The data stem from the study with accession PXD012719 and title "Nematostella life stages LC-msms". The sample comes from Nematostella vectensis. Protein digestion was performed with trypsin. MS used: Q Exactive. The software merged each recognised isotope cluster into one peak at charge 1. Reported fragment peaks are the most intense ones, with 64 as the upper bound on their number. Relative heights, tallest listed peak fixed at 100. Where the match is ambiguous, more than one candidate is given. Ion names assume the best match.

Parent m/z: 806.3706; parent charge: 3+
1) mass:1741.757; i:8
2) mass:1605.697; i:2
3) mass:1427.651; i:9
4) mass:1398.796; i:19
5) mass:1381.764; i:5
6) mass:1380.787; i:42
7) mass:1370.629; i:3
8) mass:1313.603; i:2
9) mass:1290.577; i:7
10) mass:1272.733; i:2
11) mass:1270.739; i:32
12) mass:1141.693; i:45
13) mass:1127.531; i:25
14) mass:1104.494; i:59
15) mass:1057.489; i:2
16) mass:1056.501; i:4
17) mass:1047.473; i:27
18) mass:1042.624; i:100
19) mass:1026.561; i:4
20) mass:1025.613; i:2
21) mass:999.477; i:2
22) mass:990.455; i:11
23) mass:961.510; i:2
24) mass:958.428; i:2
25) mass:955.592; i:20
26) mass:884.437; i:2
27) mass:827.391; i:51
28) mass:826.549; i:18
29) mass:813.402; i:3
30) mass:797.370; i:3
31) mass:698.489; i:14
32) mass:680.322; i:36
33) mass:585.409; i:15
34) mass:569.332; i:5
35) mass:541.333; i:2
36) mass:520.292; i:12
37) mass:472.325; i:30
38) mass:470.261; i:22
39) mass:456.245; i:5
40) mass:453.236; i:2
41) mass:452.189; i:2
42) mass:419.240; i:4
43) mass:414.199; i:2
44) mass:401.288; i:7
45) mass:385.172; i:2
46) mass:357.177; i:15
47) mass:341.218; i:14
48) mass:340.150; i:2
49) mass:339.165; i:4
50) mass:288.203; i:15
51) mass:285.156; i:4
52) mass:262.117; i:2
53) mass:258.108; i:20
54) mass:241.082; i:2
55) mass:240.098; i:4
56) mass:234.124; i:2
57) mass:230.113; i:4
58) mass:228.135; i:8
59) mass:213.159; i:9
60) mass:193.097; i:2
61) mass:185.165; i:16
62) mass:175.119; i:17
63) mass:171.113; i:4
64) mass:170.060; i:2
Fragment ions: 171.113 [b2+], 175.119 [y1+], 285.156 [b3+], 288.203 [y2+], 414.199 [y6++], 419.240 [y3+], 520.292 [y4+], 680.322 [y5+], 813.402 [b7+], 827.391 [y6+], 884.437 [b8+], 990.455 [y7+], 999.477 [b9+], 1047.473 [y8+], 1056.501 [b10+], 1104.494 [y9+], 1127.531 [b11+], 1290.577 [y10+], 1313.603 [b12+], 1370.629 [b13+], 1427.651 [b14+], 1741.757 [y15+]
Rank 1: GLNFMIHADGAWGGYFC(cam)TMLR
How sure: 99%
Next best: -
Modifications: carbamidomethylation on C17 | Calculated mass: 2416.0915 Da | Matched intensity: 38% | Cleavages seen: 17 of 20 | Order taken from the database: G1-L2, F4-I6